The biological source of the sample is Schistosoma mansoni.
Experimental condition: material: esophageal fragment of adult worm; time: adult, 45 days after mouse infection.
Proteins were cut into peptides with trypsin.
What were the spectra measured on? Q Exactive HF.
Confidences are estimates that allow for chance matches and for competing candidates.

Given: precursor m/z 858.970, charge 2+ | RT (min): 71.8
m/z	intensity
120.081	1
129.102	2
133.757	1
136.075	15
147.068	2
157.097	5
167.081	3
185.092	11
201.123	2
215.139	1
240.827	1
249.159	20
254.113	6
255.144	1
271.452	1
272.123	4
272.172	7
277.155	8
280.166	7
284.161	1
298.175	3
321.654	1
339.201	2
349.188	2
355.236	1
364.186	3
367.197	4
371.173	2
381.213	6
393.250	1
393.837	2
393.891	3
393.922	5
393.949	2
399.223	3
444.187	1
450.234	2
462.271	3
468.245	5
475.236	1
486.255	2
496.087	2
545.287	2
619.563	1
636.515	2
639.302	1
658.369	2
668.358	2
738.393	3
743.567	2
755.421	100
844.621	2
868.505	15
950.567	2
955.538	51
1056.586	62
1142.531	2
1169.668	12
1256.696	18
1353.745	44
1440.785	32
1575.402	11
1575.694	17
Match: YISPSLTSLPLC[Carbamidomethyl]LPR
Confidence: 0.99
Chemical formula: C78H129N19O22S
Calculated monoisotopic mass: 1715.9280 Da
Matched intensity: 82%
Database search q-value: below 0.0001
Source protein: Glutathione S-transferase 3, mitochondrial (A0A5K4FCX1)
Protein's organism: Schistosoma mansoni
Residues whose order the peaks leave open: Y1-I2, C12-L13, P14-R15
Labelled peaks: 272.172 is y2, 545.287 is y4, 658.369 is y5, 755.421 is y6, 868.505 is y7, 955.538 is y8, 1056.586 is y9, 1169.668 is y10, 1256.696 is y11, 1353.745 is y12, 1440.785 is y13, 277.155 is b2, 364.186 is b3, 255.144 is y2-NH3, 738.393 is y6-NH3, 249.159 is a2, 157.097 is int. SP-CO, 167.081 is int. SP-H2O, 185.092 is int. SP, 201.123 is int. IS, 215.139 is int. LT, 254.113 is int. SPS-H2O, 272.123 is int. SPS, 280.166 is int. ISP-H2O, 298.175 is int. ISP, 371.173 is int. PLC[Carbamidomethyl], 399.223 is int. PSLT, 486.255 is int. PSLTS, 136.075 is Imm-Y